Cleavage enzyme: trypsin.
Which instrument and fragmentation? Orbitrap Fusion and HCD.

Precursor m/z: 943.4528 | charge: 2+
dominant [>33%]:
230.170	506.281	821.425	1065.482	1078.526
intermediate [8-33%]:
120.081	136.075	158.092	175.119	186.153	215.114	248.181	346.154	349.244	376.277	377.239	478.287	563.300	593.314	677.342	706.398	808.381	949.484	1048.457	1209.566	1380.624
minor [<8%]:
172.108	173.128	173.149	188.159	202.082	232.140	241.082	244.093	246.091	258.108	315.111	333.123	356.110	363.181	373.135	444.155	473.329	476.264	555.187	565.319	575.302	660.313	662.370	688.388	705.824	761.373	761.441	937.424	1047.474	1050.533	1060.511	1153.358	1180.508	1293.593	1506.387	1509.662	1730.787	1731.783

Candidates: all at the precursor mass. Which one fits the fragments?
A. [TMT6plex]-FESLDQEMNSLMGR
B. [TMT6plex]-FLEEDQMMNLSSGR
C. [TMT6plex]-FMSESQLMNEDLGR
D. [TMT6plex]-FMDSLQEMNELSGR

Candidate A: [TMT6plex]-FESLDQEMNSLMGR. The matched b and y ions number 21 for A, 4 for B, 4 for C and 4 for D.

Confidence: firm
Matched peaks: y1 (175.12), y2 (232.14), y3 (363.18), y4 (476.26), y5 (563.30), y6 (677.34), y7 (808.38), y8 (937.42), y9 (1065.48), y10 (1180.51), y11 (1293.59), y12 (1380.62), y13 (1509.66), b1 (377.24), b2 (506.28), b3 (593.31), b4 (706.40), b5 (821.43), b6 (949.48), b7 (1078.53), b8 (1209.57), y1-NH3 (158.09), y2-NH3 (215.11), y3-NH3 (346.15), y6-NH3 (660.31), y9-H2O (1047.47), y9-NH3 (1048.46), b3-H2O (575.30), b4-H2O (688.39), b7-H2O (1060.51), a1 (349.24), a2 (478.29), a3 (565.32), a7 (1050.53), internal NS (202.08), internal DQ (244.09), internal MN (246.09), internal QE (258.11), internal MNS-H2O (315.11), internal MNS (333.12), internal DQE (373.14), immonium F (120.08), tag ion (230.17)